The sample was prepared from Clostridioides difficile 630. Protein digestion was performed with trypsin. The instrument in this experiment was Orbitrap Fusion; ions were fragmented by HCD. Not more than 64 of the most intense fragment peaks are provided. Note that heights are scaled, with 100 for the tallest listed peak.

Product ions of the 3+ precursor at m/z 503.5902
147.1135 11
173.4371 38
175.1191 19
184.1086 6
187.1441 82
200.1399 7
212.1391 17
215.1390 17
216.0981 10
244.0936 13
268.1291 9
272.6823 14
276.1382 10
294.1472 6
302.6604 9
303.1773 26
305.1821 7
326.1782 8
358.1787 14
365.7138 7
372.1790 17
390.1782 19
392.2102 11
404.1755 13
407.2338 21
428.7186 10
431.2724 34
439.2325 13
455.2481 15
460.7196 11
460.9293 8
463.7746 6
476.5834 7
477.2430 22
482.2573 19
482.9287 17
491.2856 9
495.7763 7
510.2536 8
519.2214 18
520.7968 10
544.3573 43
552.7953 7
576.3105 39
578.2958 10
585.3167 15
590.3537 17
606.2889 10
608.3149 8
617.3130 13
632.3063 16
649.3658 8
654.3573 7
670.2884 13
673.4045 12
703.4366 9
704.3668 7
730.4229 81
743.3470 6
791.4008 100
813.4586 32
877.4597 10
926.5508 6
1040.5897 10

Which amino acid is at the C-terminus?
The residue is arginine (R).

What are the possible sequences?
M(+15.99)KENIM(+15.99)GELKQR [99%]

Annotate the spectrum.
y6 730.4229, y4 544.3573, y3 431.2724, y7-CH4SO 813.4586, y2 303.1773, y7-CH4SO²⁺ 407.2338, b6²⁺ 390.1782, y1 175.1191, precursor-CH4SO³⁺ 482.2573, b4 519.2214, b2-CH4SO 212.1391, b5 632.3063, y10-CH4SO²⁺ 585.3167, y4²⁺ 272.6823, y10²⁺ 617.3130, y7²⁺ 439.2325, y5 673.4045, y7 877.4597, y9-CH4SO²⁺ 520.7968, b2 276.1382, y9-CH4SO 1040.5897, y10-H2O²⁺ 608.3149, y6²⁺ 365.7138, y8²⁺ 495.7763, y9²⁺ 552.7953, y8-CH4SO²⁺ 463.7746

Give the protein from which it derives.
Class III stress response-related ATPase, AAA+ superfamily (clpC, Q18CA9), residues 694 to 705.

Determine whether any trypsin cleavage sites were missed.
Missed cleavage count: 2; located after K2 and K10.

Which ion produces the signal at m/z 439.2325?
m/z 439.2325, ion y7²⁺, the last 7 residues (MGELKQR), charge 2+.